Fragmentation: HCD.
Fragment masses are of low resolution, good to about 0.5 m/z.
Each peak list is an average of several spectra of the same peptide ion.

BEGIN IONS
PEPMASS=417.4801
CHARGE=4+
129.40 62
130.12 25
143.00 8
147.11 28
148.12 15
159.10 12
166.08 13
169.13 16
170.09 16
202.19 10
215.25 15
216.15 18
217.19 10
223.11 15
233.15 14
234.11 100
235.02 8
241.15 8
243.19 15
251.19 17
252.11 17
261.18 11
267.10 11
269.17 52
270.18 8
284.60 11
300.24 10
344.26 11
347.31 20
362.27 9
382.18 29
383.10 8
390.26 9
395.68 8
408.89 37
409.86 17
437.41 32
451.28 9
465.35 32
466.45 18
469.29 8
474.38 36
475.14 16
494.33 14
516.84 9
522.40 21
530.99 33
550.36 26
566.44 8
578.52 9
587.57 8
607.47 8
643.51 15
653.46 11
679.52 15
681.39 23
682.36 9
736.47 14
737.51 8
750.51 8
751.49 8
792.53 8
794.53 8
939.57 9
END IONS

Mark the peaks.
147.11  y1+ +K
234.11  y2+ +S
347.31  y3+ +L
494.33  y4+ +F
607.47  y5+ +L
736.47  y6+ +E
437.41  y7++ +H
522.40  y9++ +GL
643.51  y11++ +LE
382.18  b3+ +LMH
681.39  b6+ +LEG
794.53  b7+ +L
530.99  b9++ +HE
587.57  b10++ +L
130.12  y1-NH3+
216.15  y2-H2O+
383.10  b3+ isotope
682.36  b6+ isotope
737.51  y6+ isotope

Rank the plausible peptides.
* LMHLEGLHELFLSK (99%)

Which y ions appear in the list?
y1, y2, y3, y4, y5, y6, y7, y9 and y11.

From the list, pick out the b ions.
b3, b6, b7, b9 and b10.